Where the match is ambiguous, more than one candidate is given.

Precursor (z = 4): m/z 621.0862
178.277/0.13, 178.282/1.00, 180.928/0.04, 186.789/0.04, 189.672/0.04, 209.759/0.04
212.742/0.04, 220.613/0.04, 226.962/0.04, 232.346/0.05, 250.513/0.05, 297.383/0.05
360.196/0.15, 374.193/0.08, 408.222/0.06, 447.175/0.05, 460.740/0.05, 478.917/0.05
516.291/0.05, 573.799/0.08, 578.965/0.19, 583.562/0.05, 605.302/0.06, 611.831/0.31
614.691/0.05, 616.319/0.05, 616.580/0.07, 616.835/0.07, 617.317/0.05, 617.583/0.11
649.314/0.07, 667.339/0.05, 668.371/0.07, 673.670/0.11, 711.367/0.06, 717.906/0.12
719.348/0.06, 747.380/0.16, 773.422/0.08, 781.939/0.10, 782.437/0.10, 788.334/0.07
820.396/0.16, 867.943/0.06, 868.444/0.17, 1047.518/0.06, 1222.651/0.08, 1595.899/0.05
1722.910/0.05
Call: RGDYLGGTVQVIPHITNELKDR
Probability: 90%
Chemical formula: C108H177N33O34; Theoretical neutral mass: 2480.3136 Da; Bond coverage: 7 of 21; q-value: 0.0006; Neutral mass: 2480.316 Da
Assigned peaks: 611.831 = y10++, 820.396 = b8, 717.906 = y12++, 782.437 = y13++ isotope, 781.939 = y13++, 573.799 = b11++, 773.422 = y13-NH3++, 1222.651 = y10, 616.580 = p-H2O++++, 616.835 = p-NH3++++, 668.371 = y11++, 605.302 = b5, 408.222 = y10+++, 1047.518 = b10, 719.348 = b7

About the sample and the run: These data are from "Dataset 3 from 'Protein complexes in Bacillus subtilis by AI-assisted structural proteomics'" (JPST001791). Sample organism: Bacillus subtilis subsp. subtilis str. 168. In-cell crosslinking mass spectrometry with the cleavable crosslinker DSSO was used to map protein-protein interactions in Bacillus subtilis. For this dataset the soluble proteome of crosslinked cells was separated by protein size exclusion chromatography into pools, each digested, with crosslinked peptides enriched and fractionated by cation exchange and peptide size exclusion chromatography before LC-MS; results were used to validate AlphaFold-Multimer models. Experimental condition: strain: 168; material: cells, soluble proteome; treatment: in-cell crosslinking with DSSO; extract: crosslinked peptides enriched by cation exchange and size exclusion chromatography. Digestion enzyme: trypsin. Spectra from Orbitrap Fusion Lumos.